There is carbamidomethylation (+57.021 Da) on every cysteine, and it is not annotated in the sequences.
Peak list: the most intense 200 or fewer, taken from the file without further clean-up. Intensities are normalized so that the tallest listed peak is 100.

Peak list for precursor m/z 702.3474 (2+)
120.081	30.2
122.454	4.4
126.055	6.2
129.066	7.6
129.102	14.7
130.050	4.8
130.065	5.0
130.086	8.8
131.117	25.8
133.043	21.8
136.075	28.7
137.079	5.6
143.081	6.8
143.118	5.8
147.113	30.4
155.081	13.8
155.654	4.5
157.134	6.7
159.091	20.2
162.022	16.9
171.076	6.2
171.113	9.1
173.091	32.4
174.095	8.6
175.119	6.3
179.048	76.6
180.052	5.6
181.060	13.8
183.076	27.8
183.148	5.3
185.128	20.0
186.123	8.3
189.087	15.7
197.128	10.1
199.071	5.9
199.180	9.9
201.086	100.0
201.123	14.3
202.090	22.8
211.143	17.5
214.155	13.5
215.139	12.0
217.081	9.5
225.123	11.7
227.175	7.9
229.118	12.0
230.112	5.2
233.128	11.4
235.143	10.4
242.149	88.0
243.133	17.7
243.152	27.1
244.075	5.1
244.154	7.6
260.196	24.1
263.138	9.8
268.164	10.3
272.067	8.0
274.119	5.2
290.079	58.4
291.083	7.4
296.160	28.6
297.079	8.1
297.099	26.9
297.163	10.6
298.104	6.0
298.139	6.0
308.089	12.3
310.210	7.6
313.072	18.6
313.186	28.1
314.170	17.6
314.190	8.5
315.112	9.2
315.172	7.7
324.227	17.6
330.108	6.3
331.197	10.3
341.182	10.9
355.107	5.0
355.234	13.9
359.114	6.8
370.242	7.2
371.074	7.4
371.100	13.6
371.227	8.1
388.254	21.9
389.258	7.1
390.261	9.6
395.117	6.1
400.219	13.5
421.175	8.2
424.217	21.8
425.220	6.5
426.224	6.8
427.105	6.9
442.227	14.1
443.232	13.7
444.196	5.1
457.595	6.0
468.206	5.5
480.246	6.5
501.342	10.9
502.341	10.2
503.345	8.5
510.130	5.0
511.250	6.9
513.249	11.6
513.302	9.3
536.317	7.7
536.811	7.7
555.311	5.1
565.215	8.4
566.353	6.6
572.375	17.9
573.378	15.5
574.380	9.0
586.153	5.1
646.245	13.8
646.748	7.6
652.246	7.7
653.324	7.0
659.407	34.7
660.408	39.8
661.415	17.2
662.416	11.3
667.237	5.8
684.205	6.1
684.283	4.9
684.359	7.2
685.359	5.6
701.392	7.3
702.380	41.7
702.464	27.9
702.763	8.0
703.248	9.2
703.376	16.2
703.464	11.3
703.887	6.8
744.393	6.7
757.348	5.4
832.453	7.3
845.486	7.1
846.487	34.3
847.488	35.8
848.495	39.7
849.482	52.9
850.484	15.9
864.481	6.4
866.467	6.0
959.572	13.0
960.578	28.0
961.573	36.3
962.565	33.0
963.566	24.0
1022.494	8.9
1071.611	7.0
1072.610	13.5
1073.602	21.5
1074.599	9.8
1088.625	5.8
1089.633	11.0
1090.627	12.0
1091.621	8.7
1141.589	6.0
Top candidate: VAAAESMPLLLEC (confident)
Elemental formula: C60H102N14O20S2
Theoretical neutral mass: 1402.6836 Da
Mass error: -2.4 ppm
Intensity explained: 18%
Bond coverage: 9 of 12
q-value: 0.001
Protein: Importin-5 (IPO5, O00410)
Residues: 721-733
Taxon: Homo sapiens
Measured neutral mass: 1402.680 Da
Peptide ends: one end was not made by the enzyme
Residues the ladder does not order: V1-A2, S6-M7
Peak identities: 133.043 imm. C(cam), 143.118 a2, 171.113 b2, 179.048 y1, 180.052 y1 isotope, 214.155 a3, 242.149 b3, 243.152 b3 isotope, 244.154 b3 2nd isotope, 290.079 y2-18, 291.083 y2-18 isotope, 308.089 y2, 313.186 b4, 314.190 b4 isotope, 421.175 y3, 424.217 b5-18, 425.220 b5-18 isotope, 442.227 b5, 511.250 b6-18, 744.393 y6, 757.348 b8

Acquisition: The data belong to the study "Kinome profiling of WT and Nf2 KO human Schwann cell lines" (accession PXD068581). Biological source: Homo sapiens. The sample: strain: hTERT ipn02.3 2lambda Schwann cell line; material: cultured Schwann cells; genotype: NF2 knockout; clone: NF2 knockout clone 3; medium: DMEM with 10% fetal bovine serum; extract: multiplexed kinase inhibitor bead (MIB) enrichment. Digestion was done with trypsin. Which instrument and fragmentation? Q Exactive HF and HCD.